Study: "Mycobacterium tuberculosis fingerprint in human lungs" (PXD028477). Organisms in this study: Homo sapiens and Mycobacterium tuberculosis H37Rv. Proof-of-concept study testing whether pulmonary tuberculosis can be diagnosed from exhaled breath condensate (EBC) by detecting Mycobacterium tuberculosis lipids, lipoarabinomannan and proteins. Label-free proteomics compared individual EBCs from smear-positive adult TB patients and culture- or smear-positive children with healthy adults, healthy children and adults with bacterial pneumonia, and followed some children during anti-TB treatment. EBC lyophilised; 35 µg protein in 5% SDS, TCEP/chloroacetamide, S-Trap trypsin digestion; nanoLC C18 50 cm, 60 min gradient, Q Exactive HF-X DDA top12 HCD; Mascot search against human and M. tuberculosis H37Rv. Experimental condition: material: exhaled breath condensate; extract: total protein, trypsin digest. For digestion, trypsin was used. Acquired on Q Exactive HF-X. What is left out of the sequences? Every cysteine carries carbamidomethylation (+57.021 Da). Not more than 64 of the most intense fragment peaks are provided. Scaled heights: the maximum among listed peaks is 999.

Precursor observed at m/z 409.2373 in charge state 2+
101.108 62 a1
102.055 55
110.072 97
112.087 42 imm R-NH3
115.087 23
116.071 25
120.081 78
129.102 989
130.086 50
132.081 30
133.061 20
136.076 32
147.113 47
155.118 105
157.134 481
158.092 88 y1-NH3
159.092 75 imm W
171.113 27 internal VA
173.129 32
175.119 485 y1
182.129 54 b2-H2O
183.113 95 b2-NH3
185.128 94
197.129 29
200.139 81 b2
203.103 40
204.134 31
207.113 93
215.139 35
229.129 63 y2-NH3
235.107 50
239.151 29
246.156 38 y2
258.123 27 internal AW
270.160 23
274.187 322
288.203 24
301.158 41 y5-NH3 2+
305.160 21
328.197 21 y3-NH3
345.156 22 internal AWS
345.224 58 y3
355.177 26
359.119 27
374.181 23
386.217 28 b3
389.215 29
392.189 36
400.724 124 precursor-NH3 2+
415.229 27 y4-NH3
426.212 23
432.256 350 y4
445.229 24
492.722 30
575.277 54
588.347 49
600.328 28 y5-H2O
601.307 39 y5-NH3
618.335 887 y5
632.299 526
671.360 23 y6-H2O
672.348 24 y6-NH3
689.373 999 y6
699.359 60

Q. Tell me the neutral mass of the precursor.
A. Evaluating 2 × (m/z − 1.00728) gives 816.460 Da.

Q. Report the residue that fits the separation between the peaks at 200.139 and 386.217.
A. A difference of 186.078 is observed; it matches tryptophan (W), residue mass 186.079.

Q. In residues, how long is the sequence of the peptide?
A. 7 residues.

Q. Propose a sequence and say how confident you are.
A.
1. KAWSVAR | secure

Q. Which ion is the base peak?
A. The signal at m/z 689.373 is annotated y6: the last 6 residues (AWSVAR), charge 1+.